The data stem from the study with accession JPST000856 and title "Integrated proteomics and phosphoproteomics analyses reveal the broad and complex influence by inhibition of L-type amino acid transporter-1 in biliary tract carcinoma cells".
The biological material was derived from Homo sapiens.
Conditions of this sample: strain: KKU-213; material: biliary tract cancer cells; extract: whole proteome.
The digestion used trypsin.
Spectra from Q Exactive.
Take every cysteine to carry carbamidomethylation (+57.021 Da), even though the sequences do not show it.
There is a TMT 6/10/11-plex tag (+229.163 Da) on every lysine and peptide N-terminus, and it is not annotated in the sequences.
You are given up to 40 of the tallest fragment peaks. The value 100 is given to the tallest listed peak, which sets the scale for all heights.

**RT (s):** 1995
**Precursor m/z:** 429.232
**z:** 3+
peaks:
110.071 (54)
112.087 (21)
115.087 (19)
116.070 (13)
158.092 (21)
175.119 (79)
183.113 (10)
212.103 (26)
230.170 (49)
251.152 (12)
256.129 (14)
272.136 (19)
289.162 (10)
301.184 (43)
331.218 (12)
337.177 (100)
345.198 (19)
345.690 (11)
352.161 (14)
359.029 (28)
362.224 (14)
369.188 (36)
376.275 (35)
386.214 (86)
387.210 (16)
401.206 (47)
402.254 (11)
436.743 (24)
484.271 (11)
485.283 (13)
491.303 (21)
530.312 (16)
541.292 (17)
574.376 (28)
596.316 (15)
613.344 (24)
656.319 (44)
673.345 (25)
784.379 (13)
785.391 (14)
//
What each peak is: 175.12 [y_1], 289.16 [y_2], 386.21 [y_3], 485.28 [y_4], 613.34 [y_5], 785.39 [y_7], 345.20 [b_1], 251.15 [b_2^2], 673.35 [b_4], 337.18 [b_4^2], 401.21 [b_5^2], 158.09 [y_1-17], 272.14 [y_2-17], 369.19 [y_3-17], 596.32 [y_5-17], 484.27 [b_2-17], 541.29 [b_3-17], 656.32 [b_4-17], 784.38 [b_5-17], 212.10 [int. PN], 112.09 [imm R-17], 230.17 [cleaved tag]
Match: DRGDQVPNR
Est. probability: 0.99
Other candidates: none close
Modified residues: only the fixed ones; Theoretical neutral mass: 1284.6738 Da; Cleavages seen: 7 of 8; Species: Homo sapiens; Termini: one end was not made by the enzyme